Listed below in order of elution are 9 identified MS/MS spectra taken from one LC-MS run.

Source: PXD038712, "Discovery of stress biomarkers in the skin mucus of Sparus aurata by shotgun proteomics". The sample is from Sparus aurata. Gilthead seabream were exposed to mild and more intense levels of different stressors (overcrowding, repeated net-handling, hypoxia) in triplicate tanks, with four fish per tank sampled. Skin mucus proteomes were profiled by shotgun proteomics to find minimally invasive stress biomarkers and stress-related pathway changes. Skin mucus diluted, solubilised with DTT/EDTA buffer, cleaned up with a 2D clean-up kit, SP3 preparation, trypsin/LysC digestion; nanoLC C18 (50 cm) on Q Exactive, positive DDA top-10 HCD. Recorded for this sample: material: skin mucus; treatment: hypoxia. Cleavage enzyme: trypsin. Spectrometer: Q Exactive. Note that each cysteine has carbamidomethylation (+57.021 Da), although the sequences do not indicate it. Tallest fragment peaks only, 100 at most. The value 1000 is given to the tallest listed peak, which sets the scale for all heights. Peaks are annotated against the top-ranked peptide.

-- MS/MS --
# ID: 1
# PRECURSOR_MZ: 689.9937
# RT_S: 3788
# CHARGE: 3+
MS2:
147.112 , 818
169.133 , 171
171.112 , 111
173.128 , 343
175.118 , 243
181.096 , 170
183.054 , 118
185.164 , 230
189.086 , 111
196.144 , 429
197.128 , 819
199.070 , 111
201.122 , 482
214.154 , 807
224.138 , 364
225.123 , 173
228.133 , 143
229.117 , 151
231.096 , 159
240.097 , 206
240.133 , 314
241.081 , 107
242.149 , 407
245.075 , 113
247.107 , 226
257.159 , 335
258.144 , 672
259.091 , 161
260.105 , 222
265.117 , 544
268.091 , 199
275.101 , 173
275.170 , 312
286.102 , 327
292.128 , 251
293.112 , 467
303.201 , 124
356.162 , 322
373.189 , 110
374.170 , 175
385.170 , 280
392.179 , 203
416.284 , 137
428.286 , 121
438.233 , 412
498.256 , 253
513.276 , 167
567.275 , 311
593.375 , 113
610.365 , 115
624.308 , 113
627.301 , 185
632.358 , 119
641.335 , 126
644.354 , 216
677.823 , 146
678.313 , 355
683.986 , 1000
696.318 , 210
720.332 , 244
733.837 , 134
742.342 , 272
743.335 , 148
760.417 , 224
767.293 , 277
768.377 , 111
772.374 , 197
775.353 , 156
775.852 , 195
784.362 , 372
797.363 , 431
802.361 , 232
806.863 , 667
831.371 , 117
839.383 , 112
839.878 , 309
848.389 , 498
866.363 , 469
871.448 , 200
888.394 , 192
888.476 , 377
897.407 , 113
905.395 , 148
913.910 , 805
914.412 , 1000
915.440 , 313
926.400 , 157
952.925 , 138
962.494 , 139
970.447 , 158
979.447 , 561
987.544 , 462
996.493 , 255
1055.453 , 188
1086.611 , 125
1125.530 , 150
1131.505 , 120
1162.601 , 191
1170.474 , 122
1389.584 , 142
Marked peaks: 147.11 = y1 +K | 275.17 = y2 +Q | 438.23 = y3 +Y | 567.28 = y4 +E | 696.32 = y5 +E | 797.36 = y6 +T | 926.40 = y7 +E | 1055.45 = y8 +E | 1170.47 = y9 +D | 720.33 = y11^2+ +RL | 784.36 = y12^2+ +Q | 848.39 = y13^2+ +Q | 913.91 = y14^2+ +M | 970.45 = y15^2+ +L | 242.15 = b2 +QL | 373.19 = b3 +M | 897.41 = b14^2+ | 257.16 = y2-H2O | 258.14 = y2-NH3 | 678.31 = y5-H2O | 775.35 = y12-H2O^2+ | 775.85 = y12-NH3^2+ | 839.38 = y13-H2O^2+ | 839.88 = y13-NH3^2+ | 905.40 = y14-NH3^2+ | 224.14 = b2-H2O | 225.12 = b2-NH3 | 356.16 = b3-NH3 | 768.38 = b6-NH3 | 996.49 = b8-NH3 | 498.26 = b8-H2O^2+ | 1125.53 = b9-NH3 | 627.30 = b10-H2O^2+ | 677.82 = b11-H2O^2+ | 742.34 = b12-H2O^2+ | 806.86 = b13-H2O^2+ | 888.39 = b14-H2O^2+ | 952.93 = b15-NH3^2+ | 214.15 = a2 | 683.99 = parent-H2O^3+ | 201.12 = int LD-CO | 229.12 = int LD | 231.10 = int ET | 241.08 = int EE-H2O | 245.08 = int DE | 259.09 = int EE | 260.11 = int MQ | 265.12 = int EY-CO | 275.10 = int EY-H2O | 292.13 = int YQ | 293.11 = int EY | 513.28 = int QRLD | 914.41 = y14^2+ M+1
Peptide: QLMQQRLDEETEEYQK
ID confidence: confident, 99%

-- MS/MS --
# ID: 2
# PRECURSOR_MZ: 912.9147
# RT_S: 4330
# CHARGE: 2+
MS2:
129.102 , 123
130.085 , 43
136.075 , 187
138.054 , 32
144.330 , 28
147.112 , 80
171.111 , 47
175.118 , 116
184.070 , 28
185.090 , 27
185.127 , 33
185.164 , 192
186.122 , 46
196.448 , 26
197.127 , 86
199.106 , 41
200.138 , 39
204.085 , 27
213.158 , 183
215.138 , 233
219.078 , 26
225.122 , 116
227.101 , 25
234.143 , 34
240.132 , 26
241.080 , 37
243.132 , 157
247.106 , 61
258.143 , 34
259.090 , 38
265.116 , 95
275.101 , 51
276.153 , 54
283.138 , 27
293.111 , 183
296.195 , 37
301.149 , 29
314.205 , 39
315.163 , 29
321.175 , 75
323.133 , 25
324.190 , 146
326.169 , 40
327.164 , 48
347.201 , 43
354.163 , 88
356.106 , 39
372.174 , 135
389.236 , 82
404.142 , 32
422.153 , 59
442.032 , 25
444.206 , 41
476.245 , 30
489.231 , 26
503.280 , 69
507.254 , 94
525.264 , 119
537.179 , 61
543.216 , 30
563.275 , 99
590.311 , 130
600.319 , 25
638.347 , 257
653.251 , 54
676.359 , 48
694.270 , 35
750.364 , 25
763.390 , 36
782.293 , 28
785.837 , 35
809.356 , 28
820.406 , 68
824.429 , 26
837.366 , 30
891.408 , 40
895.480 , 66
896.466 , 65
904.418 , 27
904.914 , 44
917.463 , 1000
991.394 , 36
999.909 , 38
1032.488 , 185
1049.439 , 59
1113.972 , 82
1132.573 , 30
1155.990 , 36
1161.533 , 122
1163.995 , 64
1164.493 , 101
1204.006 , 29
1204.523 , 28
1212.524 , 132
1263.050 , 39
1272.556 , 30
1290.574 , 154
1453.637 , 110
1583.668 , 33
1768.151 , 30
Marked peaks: 175.12 = y1 +R | 347.20 = y3 +TA | 476.25 = y4 +E | 563.28 = y5 +S | 676.36 = y6 +L | 763.39 = y7 +S | 820.41 = y8 +G | 917.46 = y9 +P | 1032.49 = y10 +D | 1161.53 = y11 +E | 1290.57 = y12 +E | 1453.64 = y13 +Y | 243.13 = b2 +EL | 372.17 = b3 +E | 1272.56 = y12-H2O | 225.12 = b2-H2O | 354.16 = b3-H2O | 215.14 = a2 | 240.13 = int GSL-H2O | 258.14 = int GSL | 404.14 = int EYE-H2O | 422.15 = int EYE | 537.18 = int YEED | 136.08 = immonium Y
Peptide: ELEYEEDPGSLSETAR
ID confidence: confident, 99%

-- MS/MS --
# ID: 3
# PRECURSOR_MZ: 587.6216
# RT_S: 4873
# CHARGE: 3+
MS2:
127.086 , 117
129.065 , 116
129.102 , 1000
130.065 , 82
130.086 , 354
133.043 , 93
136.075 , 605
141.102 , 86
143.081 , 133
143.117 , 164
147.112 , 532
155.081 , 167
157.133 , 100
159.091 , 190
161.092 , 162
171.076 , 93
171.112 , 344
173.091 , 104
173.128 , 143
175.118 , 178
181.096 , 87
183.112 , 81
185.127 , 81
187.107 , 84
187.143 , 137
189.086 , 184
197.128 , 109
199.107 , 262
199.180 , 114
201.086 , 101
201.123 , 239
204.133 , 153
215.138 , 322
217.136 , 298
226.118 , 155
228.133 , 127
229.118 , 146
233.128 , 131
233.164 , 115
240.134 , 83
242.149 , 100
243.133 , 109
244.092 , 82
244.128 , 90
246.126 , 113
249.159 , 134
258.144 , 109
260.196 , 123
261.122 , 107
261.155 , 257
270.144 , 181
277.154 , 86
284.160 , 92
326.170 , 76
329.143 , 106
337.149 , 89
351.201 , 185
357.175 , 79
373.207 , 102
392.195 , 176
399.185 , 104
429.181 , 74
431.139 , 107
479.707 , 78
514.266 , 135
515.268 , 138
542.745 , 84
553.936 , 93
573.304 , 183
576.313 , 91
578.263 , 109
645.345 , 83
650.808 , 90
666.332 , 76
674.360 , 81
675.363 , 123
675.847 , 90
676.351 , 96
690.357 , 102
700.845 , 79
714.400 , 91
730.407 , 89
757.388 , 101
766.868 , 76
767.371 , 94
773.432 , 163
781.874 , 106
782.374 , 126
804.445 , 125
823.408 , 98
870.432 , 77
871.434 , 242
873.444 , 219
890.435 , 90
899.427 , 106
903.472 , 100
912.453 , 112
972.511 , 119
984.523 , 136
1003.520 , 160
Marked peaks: 147.11 = y1 +K | 261.16 = y2 +N | 392.20 = y3 +M | 576.31 = y5 +AI | 690.36 = y6 +N | 1003.52 = y9 +AEL | 650.81 = y11^2+ +CH | 781.87 = y13^2+ +YV | 553.94 = y14^3+ +P | 199.11 = b2 +TP | 479.71 = b8^2+ | 129.10 = y1-H2O | 130.09 = y1-NH3 | 244.13 = y2-NH3 | 181.10 = b2-H2O | 171.11 = a2 | 357.18 = int ELN | 133.04 = immonium C(cam) | 136.08 = immonium Y | 782.37 = y13^2+ M+1
Peptide: TPYVCHAELNAIMNK
ID confidence: confident, 99%

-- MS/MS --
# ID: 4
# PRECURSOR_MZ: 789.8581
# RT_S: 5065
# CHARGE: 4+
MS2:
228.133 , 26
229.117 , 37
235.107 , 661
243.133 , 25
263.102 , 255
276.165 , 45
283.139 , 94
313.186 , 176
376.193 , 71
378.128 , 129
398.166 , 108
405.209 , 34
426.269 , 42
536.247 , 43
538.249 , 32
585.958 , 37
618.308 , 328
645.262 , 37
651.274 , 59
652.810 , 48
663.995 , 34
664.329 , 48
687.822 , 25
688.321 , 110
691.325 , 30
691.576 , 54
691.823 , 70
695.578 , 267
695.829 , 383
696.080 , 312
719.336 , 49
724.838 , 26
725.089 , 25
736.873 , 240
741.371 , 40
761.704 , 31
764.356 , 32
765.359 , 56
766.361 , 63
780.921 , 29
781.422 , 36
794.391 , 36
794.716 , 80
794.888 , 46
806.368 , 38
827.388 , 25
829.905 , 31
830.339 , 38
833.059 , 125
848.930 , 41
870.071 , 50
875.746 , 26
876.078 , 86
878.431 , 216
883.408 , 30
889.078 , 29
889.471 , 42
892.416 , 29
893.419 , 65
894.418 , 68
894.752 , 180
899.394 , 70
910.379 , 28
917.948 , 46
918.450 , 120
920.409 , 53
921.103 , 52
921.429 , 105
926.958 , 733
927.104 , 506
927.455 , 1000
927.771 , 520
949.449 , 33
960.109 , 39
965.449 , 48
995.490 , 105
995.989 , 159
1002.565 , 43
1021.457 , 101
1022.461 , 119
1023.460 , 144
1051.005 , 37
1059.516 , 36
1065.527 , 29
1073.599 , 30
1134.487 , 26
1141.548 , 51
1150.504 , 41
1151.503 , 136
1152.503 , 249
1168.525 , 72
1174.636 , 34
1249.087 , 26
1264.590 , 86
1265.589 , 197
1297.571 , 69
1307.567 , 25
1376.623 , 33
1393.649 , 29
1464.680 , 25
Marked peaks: 376.19 = y3 +SNR | 736.87 = y14^2+ | 794.39 = y15^2+ +D | 829.91 = y16^2+ +A | 878.43 = y17^2+ +P | 585.96 = y17^3+ | 926.96 = y18^2+ +P | 618.31 = y18^3+ | 995.49 = y19^2+ +H | 664.00 = y19^3+ | 1059.52 = y20^2+ +Q | 794.72 = y22^3+ +TY | 1249.09 = y23^2+ +D | 833.06 = y23^3+ | 875.75 = y24^3+ +Q | 894.75 = y25^3+ +G | 927.10 = y26^3+ +P | 695.58 = y26^4+ | 965.45 = y27^3+ +D | 263.10 = b2 +DF | 378.13 = b3 +D | 1141.55 = y10-NH3 | 917.95 = y18-H2O^2+ | 918.45 = y18-NH3^2+ | 1051.01 = y20-NH3^2+ | 235.11 = a2 | 283.14 = int PGQ | 398.17 = int DPGQ | 664.33 = y19^3+ M+1 | 695.83 = y26^4+ M+1 | 696.08 = y26^4+ M+2 | 794.89 = y15^2+ M+1 | 927.46 = y18^2+ M+1 | 995.99 = y19^2+ M+1
Peptide: DFDPGQDTYQHPPADGGSLRVDVSPESNR
ID confidence: confident, 99%

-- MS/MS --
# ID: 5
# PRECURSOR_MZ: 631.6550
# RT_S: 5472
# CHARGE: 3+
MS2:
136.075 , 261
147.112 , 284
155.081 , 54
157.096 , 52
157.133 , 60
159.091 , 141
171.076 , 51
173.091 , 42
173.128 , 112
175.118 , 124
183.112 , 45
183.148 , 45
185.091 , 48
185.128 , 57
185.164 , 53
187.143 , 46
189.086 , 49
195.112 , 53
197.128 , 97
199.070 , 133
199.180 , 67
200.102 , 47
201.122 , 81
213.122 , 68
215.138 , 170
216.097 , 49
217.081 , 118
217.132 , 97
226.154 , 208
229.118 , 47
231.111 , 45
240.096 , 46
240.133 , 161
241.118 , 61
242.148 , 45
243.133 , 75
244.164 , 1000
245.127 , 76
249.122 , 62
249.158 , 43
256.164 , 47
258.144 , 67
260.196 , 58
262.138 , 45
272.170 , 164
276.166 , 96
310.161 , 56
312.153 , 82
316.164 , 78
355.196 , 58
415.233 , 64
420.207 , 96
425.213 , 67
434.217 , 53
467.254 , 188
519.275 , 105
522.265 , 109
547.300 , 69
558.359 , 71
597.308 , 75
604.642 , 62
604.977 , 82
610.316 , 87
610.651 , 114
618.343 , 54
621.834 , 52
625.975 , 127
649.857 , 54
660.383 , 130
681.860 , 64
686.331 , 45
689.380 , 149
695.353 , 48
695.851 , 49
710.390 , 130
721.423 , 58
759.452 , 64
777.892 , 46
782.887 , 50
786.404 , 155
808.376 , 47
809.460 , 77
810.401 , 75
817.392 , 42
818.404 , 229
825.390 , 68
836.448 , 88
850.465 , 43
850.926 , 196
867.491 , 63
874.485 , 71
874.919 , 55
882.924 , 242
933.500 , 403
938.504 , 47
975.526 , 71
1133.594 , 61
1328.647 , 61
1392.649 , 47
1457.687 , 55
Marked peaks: 147.11 = y1 +K | 244.16 = y2 +P | 681.86 = y11^2+ | 782.89 = y13^2+ +SD | 818.40 = y14^2+ +A | 882.92 = y15^2+ +E | 258.14 = b2 +KE | 621.83 = b11^2+ | 695.35 = b12^2+ +M[+15.9949] | 825.39 = b14^2+ +ME | 226.15 = y2-H2O | 355.20 = y3-H2O | 649.86 = y11-CH4SO^2+ | 786.40 = y14-CH4SO^2+ | 850.93 = y15-CH4SO^2+ | 240.13 = b2-H2O | 241.12 = b2-NH3 | 312.15 = b3-NH3 | 610.32 = parent-CH4SO^3+ | 625.98 = parent-NH3^3+ | 610.65 = parent-CH4SO^3+ M+1 | 695.85 = b12^2+ M+1
Peptide: KEASDLLRSELM[+15.9949]MEPK
ID confidence: fairly confident, 90%
Lower-ranked matches: KEASDLLRSELMM[+15.9949]EPK (doubtful, 5%)
The site of the modification is ambiguous.

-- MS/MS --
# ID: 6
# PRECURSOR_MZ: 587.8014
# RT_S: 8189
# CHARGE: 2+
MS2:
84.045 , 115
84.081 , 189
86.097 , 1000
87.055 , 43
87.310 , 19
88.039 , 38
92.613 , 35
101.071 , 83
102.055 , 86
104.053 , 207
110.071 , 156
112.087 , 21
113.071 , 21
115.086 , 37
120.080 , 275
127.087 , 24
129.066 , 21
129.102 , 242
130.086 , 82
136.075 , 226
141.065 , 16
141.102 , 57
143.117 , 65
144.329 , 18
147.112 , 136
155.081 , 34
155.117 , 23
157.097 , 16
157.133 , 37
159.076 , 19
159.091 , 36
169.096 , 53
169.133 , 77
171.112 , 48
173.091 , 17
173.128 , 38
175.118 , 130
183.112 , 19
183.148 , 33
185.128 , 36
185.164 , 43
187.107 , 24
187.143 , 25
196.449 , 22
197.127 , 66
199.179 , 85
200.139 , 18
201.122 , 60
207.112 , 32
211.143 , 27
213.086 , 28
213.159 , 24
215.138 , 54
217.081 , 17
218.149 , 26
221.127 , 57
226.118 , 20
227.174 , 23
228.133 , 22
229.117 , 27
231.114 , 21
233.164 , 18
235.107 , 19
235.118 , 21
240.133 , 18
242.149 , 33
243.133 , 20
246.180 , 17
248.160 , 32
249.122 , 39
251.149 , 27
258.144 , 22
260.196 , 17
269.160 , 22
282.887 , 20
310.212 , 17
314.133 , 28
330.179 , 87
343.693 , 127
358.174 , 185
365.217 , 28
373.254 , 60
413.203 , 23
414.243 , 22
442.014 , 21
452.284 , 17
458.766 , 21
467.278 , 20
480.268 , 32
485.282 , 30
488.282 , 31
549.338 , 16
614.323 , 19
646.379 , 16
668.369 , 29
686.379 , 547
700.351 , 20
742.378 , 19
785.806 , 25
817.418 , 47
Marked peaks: 175.12 = y1 +R | 373.25 = y3 +VV | 488.28 = y4 +D | 686.38 = y6 +PT | 343.69 = y6^2+ | 817.42 = y7 +M | 358.17 = b3 +[-17.0265]-QFV | 668.37 = y6-H2O | 84.05 = a1 | 231.11 = a2 | 330.18 = a3 | 314.13 = int PTD | 413.20 = int PTDV | 88.04 = immonium D | 101.07 = immonium Q | 104.05 = immonium M | 112.09 = immonium R-NH3 | 120.08 = immonium F
Peptide: [-17.0265]-QFVMPTDVVR
ID confidence: confident, 98%

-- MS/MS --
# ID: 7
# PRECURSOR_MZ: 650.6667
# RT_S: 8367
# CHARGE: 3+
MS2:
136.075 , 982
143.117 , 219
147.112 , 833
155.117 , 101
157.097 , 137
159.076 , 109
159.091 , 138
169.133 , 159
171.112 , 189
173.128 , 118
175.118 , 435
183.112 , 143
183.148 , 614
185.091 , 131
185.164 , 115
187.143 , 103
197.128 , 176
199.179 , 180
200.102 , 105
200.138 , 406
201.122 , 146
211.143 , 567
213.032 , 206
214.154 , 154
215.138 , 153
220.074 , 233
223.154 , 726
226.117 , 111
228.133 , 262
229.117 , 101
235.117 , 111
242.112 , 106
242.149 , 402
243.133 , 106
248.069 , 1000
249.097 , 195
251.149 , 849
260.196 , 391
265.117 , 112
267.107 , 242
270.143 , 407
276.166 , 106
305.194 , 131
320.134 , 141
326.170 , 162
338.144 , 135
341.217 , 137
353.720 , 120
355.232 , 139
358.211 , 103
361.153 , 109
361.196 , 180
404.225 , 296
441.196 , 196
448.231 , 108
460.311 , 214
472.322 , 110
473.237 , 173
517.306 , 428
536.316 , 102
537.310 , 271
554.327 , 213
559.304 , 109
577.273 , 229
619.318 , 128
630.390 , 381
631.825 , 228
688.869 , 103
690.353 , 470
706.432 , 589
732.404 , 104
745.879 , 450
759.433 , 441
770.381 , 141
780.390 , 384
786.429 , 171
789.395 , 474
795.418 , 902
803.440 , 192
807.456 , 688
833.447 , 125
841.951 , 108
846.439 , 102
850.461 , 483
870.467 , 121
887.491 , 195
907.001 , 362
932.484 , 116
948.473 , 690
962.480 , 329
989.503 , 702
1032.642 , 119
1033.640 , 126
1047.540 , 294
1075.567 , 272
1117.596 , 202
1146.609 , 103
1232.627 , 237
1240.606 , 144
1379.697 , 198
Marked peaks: 175.12 = y1 +R | 448.23 = y3 +CI | 577.27 = y4 +E | 690.35 = y5 +L | 803.44 = y6 +L | 932.48 = y7 +E | 989.50 = y8 +G | 1117.60 = y9 +K | 559.30 = y9^2+ | 1232.63 = y10 +D | 1379.70 = y11 +F | 795.42 = y13^2+ +PL | 248.07 = b2 +SC | 361.15 = b3 +L | 220.07 = a2 | 358.21 = int PLF | 473.24 = int PLFD
Peptide: SCLPLFDKGELLECIR
ID confidence: confident, 99%

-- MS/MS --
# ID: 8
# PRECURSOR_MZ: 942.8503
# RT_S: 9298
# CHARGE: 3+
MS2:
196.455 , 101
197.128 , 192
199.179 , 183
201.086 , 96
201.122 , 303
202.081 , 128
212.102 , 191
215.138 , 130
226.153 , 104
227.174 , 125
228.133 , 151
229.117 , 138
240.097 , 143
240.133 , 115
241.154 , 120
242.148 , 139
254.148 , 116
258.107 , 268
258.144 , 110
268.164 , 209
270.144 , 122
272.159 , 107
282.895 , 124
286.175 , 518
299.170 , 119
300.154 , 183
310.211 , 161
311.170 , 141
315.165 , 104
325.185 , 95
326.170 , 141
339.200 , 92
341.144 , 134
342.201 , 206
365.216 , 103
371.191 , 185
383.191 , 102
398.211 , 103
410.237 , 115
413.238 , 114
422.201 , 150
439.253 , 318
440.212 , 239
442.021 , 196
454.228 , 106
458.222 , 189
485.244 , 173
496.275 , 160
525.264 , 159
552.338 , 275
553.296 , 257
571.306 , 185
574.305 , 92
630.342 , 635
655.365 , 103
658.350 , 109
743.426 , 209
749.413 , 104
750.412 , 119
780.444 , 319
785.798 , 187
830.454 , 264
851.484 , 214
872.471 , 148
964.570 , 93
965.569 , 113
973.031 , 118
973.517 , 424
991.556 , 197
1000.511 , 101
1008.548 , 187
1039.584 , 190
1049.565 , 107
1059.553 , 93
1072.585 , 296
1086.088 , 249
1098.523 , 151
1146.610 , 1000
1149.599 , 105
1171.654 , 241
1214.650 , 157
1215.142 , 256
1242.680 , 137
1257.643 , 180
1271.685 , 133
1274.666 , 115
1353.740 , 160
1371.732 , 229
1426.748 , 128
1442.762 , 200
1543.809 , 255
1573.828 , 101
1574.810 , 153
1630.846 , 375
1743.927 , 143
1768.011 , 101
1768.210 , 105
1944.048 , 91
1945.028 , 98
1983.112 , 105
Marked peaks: 630.34 = y5 | 743.43 = y6 +I | 872.47 = y7 +E | 973.52 = y8 +T | 1072.59 = y9 +V | 1171.65 = y10 +V | 1242.68 = y11 +A | 1371.73 = y12 +E | 1442.76 = y13 +A | 1543.81 = y14 +T | 1630.85 = y15 +S | 1743.93 = y16 +L | 1944.05 = y18 +SL | 1086.09 = y21^2+ +GVA | 1214.65 = y24^2+ +DAA | 286.18 = b3 +TAL | 258.14 = y2-H2O | 268.16 = b3-H2O | 496.28 = b5-H2O | 228.13 = int AGV | 254.15 = int ASL-H2O | 258.11 = int DAA | 272.16 = int ASL | 299.17 = int AAGV | 300.15 = int LDA | 315.17 = int GVAS | 342.20 = int LLD | 371.19 = int LDAA | 413.24 = int ALLD | 1215.14 = y24^2+ M+1
Peptide: TALLDAAGVASLLSTAEAVVTEIPKEEK
ID confidence: confident, 98%

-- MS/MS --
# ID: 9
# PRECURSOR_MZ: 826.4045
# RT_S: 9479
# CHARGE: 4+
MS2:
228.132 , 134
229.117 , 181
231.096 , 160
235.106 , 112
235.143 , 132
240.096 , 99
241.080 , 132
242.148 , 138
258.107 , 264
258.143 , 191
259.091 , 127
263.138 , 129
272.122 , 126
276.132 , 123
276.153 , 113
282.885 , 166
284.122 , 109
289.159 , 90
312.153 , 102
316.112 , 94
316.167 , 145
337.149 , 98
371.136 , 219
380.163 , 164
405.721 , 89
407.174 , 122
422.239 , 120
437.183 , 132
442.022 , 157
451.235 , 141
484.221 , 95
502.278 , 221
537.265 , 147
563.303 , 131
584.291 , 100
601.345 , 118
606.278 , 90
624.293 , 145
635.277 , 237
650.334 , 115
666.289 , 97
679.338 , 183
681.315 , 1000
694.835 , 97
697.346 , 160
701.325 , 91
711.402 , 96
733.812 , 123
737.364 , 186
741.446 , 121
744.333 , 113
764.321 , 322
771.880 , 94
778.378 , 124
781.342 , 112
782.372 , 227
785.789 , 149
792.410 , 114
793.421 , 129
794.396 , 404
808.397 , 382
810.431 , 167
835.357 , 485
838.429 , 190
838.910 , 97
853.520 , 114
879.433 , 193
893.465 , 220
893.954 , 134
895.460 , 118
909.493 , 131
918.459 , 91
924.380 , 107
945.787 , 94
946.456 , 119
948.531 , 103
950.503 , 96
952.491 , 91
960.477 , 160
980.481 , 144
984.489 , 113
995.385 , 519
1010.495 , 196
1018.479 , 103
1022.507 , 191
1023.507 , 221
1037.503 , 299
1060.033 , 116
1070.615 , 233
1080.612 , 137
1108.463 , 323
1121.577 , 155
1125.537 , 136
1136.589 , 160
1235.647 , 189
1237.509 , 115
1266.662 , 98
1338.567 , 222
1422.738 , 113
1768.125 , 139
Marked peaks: 422.24 = y3 +FQK | 537.27 = y4 +D | 624.29 = y5 +S | 681.32 = y6 +G | 794.40 = y7 +L | 893.47 = y8 +V | 1022.51 = y9 +E | 1121.58 = y10 +V | 1422.74 = y13 +STL | 407.17 = b3 +MFQ | 666.29 = b6 +STA | 924.38 = b10 | 258.14 = y2-NH3 | 606.28 = y5-H2O | 1023.51 = y9 M+1
Peptide: MFQSTAGSGGVQEDALMAVSTLVEVLGSDFQK
ID confidence: fairly confident, 90%